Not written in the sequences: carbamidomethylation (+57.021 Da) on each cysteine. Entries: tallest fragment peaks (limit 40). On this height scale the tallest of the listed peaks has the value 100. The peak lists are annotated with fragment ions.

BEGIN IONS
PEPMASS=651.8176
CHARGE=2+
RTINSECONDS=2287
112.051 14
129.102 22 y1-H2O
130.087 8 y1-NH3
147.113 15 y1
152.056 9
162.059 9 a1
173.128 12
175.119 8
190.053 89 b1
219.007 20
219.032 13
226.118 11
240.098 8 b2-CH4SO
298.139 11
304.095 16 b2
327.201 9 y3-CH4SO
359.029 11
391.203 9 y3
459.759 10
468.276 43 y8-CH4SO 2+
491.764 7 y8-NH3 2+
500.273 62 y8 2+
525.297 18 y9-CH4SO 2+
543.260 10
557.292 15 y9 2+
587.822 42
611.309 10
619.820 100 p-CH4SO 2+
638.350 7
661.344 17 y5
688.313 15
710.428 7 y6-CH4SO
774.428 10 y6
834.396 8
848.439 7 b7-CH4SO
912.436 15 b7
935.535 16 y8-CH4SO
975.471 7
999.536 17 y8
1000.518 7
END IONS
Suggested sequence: (ac)-M(ox)NPQIRNPM(ox)K (99%)
Mods: acetylation on the N-terminus, oxidation on M1 and oxidation on M9; Chemical formula: C53H91N17O17S2; Share of listed intensity explained: 70%; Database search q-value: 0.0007; Protein match: DNA dC->dU-editing enzyme APOBEC-3C (APOBEC3C, Q9NRW3); Taxon: Homo sapiens; Stretches of unproven order: P3-Q4, R6-N7, P8-M9

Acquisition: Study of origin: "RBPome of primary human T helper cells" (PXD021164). In terms of species, the sample is from Homo sapiens. The digest was prepared with trypsin. Spectra were acquired by HCD fragmentation; the instrument was Q Exactive HF.